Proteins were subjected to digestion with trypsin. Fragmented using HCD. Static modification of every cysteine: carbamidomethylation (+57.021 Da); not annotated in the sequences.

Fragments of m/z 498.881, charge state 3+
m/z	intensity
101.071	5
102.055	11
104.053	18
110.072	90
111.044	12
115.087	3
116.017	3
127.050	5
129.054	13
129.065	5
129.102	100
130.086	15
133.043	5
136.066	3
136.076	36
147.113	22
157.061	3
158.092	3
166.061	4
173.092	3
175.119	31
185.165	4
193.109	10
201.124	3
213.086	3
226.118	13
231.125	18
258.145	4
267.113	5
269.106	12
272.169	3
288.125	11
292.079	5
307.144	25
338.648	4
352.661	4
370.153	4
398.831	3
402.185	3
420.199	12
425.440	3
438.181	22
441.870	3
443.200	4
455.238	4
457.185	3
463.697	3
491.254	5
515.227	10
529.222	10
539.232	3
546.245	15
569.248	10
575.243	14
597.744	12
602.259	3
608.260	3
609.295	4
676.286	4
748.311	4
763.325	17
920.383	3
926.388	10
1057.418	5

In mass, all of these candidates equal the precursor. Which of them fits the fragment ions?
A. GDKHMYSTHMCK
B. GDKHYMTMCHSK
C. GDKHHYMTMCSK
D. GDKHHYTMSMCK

The answer is GDKHMYSTHMCK, option A.

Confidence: high
Peak labels:
  147.11 y1 +K
  307.14 y2 +C
  438.18 y3 +M
  575.24 y4 +H
  288.13 y4++
  676.29 y5 +T
  338.65 y5++
  763.33 y6 +S
  926.39 y7 +Y
  463.70 y7++
  1057.42 y8 +M
  597.74 y9++ +H
  398.83 y9+++
  569.25 b5
  920.38 b8 +YST
  529.22 b9++ +H
  129.10 y1-H2O
  130.09 y1-NH3
  420.20 b4-H2O
  269.11 int. HM
  292.08 int. MC
  370.15 int. THM
  457.19 int. STHM
  104.05 M immonium
  110.07 H immonium
  133.04 C(cam) immonium
  136.08 Y immonium